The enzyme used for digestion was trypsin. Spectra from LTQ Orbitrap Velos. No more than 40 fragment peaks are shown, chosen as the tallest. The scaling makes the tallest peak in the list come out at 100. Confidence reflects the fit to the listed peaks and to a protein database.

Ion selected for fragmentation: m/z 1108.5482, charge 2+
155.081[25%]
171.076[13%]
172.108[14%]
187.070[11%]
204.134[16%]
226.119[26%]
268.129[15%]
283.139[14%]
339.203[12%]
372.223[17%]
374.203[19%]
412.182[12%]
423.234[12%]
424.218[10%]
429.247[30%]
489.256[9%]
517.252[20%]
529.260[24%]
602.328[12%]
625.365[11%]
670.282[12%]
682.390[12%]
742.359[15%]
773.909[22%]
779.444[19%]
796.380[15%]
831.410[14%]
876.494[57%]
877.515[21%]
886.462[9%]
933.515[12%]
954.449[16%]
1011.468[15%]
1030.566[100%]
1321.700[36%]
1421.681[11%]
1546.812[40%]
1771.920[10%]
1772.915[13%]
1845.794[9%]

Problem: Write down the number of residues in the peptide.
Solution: Length: 26 residues.

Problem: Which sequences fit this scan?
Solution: GENGSPGAPGAPGHPGPPGPVGPAGK, probability 99%

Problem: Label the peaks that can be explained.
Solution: [(155.081, "PG internal"), (187.070, "b2+"), (204.134, "y2+"), (226.119, "PGA internal"), (283.139, "GAPG internal"), (372.223, "y4+"), (429.247, "y5+"), (517.252, "PGAPGH internal"), (625.365, "y7+"), (670.282, "b8+"), (682.390, "y8+"), (773.909, "y18++"), (779.444, "y9+"), (876.494, "y10+"), (886.462, "y21++"), (933.515, "y11+"), (1030.566, "y12+"), (1321.700, "y15+"), (1546.812, "y18+"), (1771.920, "y21+"), (1772.915, "y21+ isotope")]

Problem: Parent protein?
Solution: Collagen alpha-1(III) chain (COL3A1, P02461), residues 1035 to 1060.